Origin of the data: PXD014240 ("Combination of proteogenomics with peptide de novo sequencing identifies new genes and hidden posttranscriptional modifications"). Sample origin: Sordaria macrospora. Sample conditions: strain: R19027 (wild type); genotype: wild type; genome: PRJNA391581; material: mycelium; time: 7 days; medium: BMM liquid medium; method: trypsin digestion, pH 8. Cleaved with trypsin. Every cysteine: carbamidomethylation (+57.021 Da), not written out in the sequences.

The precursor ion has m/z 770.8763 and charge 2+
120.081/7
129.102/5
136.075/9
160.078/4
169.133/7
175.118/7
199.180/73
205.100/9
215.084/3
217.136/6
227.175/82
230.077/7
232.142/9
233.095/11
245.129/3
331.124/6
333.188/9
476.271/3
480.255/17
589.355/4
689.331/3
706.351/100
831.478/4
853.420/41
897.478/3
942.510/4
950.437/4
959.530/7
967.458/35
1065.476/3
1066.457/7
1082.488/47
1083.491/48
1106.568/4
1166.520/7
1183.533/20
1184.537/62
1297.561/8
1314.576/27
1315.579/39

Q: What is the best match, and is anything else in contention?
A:
* LLMTN[Deamidated]NFPEFTGR [firm, 98%]

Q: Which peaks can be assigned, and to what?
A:
- y6, 706.351
- b2, 227.175
- a2, 199.180
- y9 iso1, 1083.491
- y9, 1082.488
- y7, 853.420
- y11 iso1, 1315.579
- y8, 967.458
- y11, 1314.576
- y10, 1183.533
- y4, 480.255
- internal-MT, 233.095
- internal-MT-CO, 205.100
- y2, 232.142
- y3, 333.188
- imm. F, 120.081
- internal-N[Deamidated]N, 230.077
- y1, 175.118
- internal-LM-CO, 217.136
- internal-TN[Deamidated]N, 331.124
- y8-NH3, 950.437
- internal-MT-H2O, 215.084
- internal-LM, 245.129